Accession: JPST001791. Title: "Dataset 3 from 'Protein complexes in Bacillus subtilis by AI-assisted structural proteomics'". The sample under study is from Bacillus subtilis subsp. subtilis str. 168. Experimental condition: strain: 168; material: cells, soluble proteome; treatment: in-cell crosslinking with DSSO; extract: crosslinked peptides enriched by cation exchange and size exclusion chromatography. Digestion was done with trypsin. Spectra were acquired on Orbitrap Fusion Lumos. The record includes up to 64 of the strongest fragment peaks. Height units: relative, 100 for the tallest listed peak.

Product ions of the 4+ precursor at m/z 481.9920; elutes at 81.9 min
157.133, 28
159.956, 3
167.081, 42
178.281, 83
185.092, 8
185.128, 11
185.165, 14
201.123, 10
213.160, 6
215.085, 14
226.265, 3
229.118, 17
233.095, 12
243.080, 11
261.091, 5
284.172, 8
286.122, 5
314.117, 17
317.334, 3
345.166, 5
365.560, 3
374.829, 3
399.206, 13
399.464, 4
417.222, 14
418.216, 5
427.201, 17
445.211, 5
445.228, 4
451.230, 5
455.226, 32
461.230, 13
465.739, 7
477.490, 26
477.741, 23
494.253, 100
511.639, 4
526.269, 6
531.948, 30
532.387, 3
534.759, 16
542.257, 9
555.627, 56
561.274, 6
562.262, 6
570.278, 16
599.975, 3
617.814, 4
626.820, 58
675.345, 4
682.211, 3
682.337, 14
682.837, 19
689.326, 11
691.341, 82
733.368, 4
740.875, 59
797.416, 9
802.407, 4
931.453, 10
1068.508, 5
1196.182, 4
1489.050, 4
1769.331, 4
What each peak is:
y2	284.172
y4	542.257
y5	689.326
y5²⁺	345.166
y6	802.407
y7	931.453
y8	1068.508
y8²⁺	534.759
y9²⁺	570.278
y10²⁺	626.820
y10³⁺	418.216
y11²⁺	691.341
y11³⁺	461.230
y12²⁺	740.875
y12³⁺	494.253
y13²⁺	797.416
y13³⁺	531.948
y14³⁺	555.627
b2	261.091
b4	445.211
y9-H2O²⁺	561.274
y10-H2O²⁺	617.814
y11-H2O²⁺	682.337
b2-H2O	243.080
b3-H2O	314.117
b4-H2O	427.201
b5-H2O	526.269
a2	233.095
p-H2O⁴⁺	477.490
p-NH3⁴⁺	477.741
int(AL-CO)	157.133
int(AL)	185.128
int(LV-CO)	185.165
int(VE-CO)	201.123
int(LV)	213.160
int(VE)	229.118
int(EIAH)	451.230
y11-H2O²⁺ iso1	682.837
Best hit: EMALVEIAHELFEEHK
Reliability: high
Chemical formula: C86H133N21O27S
Theoretical neutral mass: 1923.9400 Da
Error: -0.6 ppm
Share of listed intensity explained: 73%
Protein match: DNA-directed RNA polymerase subunit delta (rpoE, P12464)
Species: Bacillus subtilis
Stretches of unproven order: E1-M2, H15-K16